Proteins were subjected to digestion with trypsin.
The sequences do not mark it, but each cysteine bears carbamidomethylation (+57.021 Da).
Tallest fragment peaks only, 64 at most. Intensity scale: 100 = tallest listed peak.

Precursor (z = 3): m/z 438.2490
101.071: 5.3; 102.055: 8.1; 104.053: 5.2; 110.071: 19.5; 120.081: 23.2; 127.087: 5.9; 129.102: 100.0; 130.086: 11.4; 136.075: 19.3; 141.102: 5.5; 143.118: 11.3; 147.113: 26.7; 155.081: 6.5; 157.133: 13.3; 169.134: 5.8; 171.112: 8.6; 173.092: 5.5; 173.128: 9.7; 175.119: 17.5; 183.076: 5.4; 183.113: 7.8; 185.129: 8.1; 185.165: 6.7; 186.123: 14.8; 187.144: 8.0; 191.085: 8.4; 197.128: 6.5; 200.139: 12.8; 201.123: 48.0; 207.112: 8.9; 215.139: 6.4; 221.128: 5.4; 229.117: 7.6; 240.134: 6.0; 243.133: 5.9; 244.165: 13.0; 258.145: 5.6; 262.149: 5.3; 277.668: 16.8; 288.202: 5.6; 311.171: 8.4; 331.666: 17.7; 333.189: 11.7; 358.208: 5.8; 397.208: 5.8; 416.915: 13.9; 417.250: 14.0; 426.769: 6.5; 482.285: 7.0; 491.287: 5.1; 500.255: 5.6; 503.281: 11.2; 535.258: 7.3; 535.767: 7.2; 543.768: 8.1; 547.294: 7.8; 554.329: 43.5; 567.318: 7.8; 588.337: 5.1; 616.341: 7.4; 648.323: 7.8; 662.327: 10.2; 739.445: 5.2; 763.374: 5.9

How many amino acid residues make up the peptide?
The peptide has 12 residues.

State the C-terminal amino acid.
Lysine, i.e. K.

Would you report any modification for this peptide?
Yes, the following: oxidation on M1.

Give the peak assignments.
147.113 = y1+ +K, 244.165 = y2+ +P, 358.208 = y3+ +N, 554.329 = y5+ +PV, 277.668 = y5++, 739.445 = y7+ +GK, 426.769 = y8++ +L, 491.287 = y9++ +E, 129.102 = y1-H2O+, 130.086 = y1-NH3+, 482.285 = y9-H2O++, 155.081 = b2-CH4SO+, 397.208 = b4-CH4SO+, 191.085 = a2+, 416.915 = prec-CH4SO+++, 311.171 = internal PVN, 102.055 = Imm-E, 104.053 = Imm-M, 417.250 = prec-CH4SO+++ M+1

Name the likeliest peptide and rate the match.
M(+15.99)AIELGKPVNPK
Confidence: almost certain, 99%
Other candidates: none

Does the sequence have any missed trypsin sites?
Zero missed sites.

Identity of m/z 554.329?
m/z 554.329 represents y5+, namely the last 5 residues (PVNPK), charge 1+.

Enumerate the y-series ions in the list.
y1, y2, y3, y5, y7, y8 and y9.

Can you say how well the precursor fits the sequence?
Calc. m/z 438.2480, error +2.4 ppm.